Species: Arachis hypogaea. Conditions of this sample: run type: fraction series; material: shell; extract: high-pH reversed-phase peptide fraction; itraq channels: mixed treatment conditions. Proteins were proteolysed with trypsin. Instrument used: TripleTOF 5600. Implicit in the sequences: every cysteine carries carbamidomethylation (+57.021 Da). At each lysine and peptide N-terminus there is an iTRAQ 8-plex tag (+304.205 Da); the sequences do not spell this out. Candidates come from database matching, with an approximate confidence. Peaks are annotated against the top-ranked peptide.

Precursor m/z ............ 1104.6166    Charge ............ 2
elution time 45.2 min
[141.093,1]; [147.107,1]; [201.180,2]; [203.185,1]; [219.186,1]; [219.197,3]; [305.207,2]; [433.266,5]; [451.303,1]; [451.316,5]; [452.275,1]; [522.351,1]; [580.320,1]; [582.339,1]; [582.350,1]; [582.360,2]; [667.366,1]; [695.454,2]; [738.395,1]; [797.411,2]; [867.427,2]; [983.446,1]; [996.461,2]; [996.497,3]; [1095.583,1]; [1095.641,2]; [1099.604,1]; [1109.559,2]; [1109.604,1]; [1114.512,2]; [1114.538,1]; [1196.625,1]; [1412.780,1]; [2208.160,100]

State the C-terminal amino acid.
That is lysine (K).

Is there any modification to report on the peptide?
No modifications to list.

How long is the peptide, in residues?
A total of 14 residues.

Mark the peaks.
451.316: y1
582.360: y2
695.454: y3
1099.604: y7
433.266: b1
667.366: b3
738.395: b4
996.497: b6
1109.559: b7
1196.625: b8
1095.583: precursor-H2O²⁺
2208.160: precursor

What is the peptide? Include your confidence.
QFSAEEISSMVLMK
Probability correct: 99%

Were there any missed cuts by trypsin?
Zero.